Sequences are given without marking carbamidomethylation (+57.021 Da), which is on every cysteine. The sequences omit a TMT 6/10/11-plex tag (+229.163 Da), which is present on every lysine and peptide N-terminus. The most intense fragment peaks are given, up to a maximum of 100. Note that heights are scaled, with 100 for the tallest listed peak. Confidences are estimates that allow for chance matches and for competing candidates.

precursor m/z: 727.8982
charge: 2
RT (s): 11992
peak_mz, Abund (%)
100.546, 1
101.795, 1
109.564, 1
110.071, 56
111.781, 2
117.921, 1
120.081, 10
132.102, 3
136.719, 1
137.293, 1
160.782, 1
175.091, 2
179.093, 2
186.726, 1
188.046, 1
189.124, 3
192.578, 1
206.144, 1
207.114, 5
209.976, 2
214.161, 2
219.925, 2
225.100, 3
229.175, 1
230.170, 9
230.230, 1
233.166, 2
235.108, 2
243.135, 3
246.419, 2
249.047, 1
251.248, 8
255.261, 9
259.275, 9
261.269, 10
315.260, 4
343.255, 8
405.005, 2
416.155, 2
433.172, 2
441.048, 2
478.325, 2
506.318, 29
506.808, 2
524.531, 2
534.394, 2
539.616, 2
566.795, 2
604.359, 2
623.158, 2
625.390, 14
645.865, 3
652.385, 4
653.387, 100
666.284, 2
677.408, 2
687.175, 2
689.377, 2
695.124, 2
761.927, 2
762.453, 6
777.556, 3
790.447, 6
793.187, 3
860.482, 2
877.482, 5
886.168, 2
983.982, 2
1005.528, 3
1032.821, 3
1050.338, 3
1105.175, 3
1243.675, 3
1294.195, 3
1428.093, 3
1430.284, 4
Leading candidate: LYFHSFLEGL - high, 95%
PTMs: only the fixed ones; Formula: C69[13C]4H104N13[15N]O17; Calculated monoisotopic mass: 1453.7808 Da; Precursor error: +0.7 ppm; Intensity explained: 65%; Protein: Uncharacterized protein (MGAL_10B005902, A0A8B6GYD3); Location: 988-997; Species: Mytilus galloprovincialis; Residues the ladder does not order: F6-E8
Peaks accounted for: y1+ = 132.102; y2+ = 189.124; b1+ = 343.255; b2+ = 506.318; b3+ = 653.387; b4+ = 790.447; b5+ = 877.482; a1+ = 315.260; a2+ = 478.325; a3+ = 625.390; a4+ = 762.453; int SF-CO = 207.114; int HS = 225.100; int SF = 235.108; int LE = 243.135; imm(H) = 110.071; imm(F) = 120.081; whole tag = 230.170

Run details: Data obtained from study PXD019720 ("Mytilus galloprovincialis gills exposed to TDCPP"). The specimen is from Mytilus galloprovincialis. Gill proteins extracted in urea/thiourea/CHAPS, pooled (4 gills), acetone-precipitated, reduced, alkylated, trypsin-digested, TMT6plex-labelled, high-pH reversed-phase fractionated (8 fractions); nanoLC-MS/MS on an LTQ Orbitrap Elite. The sample: run type: fraction series; material: gills; mixed conditions: control, solvent control (acetone) and TDCPP 10 µg/L at 7 and 28 days; extract: high pH reversed-phase peptide fraction; fraction: fraction 7. The enzyme used for digestion was trypsin. Instrument | LTQ Orbitrap Elite.